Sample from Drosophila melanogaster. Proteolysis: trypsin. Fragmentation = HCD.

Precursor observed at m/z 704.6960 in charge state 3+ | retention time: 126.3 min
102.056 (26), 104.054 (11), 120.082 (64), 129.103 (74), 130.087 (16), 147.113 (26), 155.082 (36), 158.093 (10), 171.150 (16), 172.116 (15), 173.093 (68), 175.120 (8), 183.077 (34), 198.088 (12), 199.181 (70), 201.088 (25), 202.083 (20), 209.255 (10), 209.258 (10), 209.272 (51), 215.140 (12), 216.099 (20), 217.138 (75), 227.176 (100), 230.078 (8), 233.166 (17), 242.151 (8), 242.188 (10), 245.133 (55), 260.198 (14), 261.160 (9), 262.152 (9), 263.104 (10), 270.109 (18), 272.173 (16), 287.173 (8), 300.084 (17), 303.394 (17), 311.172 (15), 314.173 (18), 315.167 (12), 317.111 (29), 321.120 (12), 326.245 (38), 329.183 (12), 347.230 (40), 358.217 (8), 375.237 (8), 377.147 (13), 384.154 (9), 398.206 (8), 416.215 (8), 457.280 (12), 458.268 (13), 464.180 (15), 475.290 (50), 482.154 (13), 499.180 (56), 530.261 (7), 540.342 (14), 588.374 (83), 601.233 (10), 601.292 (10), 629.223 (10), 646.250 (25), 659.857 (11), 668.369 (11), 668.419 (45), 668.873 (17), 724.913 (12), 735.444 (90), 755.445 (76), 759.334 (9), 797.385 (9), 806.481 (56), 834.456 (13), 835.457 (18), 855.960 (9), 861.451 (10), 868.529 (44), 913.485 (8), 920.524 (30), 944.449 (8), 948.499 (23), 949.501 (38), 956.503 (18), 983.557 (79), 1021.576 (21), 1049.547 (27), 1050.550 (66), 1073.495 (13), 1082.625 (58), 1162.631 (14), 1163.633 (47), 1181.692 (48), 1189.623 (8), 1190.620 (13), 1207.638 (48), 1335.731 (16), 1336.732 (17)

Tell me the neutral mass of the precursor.
Result 2111.066 Da; calc: (m/z − 1.00728) × 3.

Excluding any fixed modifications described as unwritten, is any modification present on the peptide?
No, none.

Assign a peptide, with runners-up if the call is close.
EASNDFIKGETNAFIQSIK [99%]

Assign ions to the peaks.
147.113 (y1), 260.198 (y2), 347.230 (y3), 475.290 (y4), 588.374 (y5), 735.444 (y6), 806.481 (y7), 920.524 (y8), 1021.576 (y9), 1207.638 (y11), 1335.731 (y12), 668.369 (y12++), 724.913 (y13++), 855.960 (y15++), 956.503 (y17++), 201.088 (b2), 129.103 (y1-H2O), 130.087 (y1-NH3), 242.188 (y2-H2O), 457.280 (y4-H2O), 1189.623 (y11-H2O), 1190.620 (y11-NH3), 659.857 (y12-NH3++), 183.077 (b2-H2O), 270.109 (b3-H2O), 384.154 (b4-H2O), 499.180 (b5-H2O), 646.250 (b6-H2O), 759.334 (b7-H2O), 944.449 (b9-H2O), 1073.495 (b10-H2O), 102.056 (a1), 173.093 (a2), 311.172 (internal IQS-H2O), 315.167 (internal KGE), 317.111 (internal SND), 329.183 (internal IQS), 377.147 (internal NDF), 416.215 (internal KGET), 464.180 (internal SNDF), 120.082 (Imm-F), 668.873 (y12++ M+1), 1336.732 (y12 M+1)
Another precursor seems to contribute: MLLTNMNTLLSR (2+), giving 175.120 (y1), 245.133 (b2), 262.152 (y2), 358.217 (b3), 375.237 (y3), 834.456 (y7), 948.499 (y8), 1049.547 (y9), 1162.631 (y10)